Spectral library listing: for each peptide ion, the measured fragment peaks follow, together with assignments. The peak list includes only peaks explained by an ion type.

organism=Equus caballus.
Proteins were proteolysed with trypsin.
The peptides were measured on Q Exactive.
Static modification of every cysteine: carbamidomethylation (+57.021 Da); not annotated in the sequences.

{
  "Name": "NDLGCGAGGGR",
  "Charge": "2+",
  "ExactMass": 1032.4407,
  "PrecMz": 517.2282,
  "moz": [202.082, 230.077, 346.183, 474.242, 634.270, 691.293, 804.376],
  "height": [36, 68, 24, 37, 28, 100, 23],
  "annotation": ["a2", "b2", "y4", "y6", "y7", "y8", "y9"]
}
Match probability: 0.99

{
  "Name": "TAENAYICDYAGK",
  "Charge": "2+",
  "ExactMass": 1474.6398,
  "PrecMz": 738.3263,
  "moz": [102.055, 129.102, 133.043, 136.076, 145.097, 147.113, 173.092, 204.134, 226.082, 244.092, 275.171, 276.065, 297.120, 302.134, 315.130, 389.148, 438.235, 439.129, 487.214, 553.262, 713.291, 826.374, 989.439, 1060.482],
  "height": [25, 32, 10, 87, 100, 17, 71, 38, 17, 12, 28, 15, 15, 15, 18, 11, 19, 19, 11, 15, 48, 40, 26, 16],
  "annotation": ["Imm-E", "y1-H2O", "Imm-C(cam)", "Imm-Y", "a2", "y1", "b2", "y2", "EN-H2O internal", "EN internal", "y3", "CD internal", "AEN-H2O internal", "b3", "AEN internal", "ICD internal", "y4", "CDY internal", "b5", "y5", "y6", "y7", "y8", "y9"]
}
Match probability: 0.99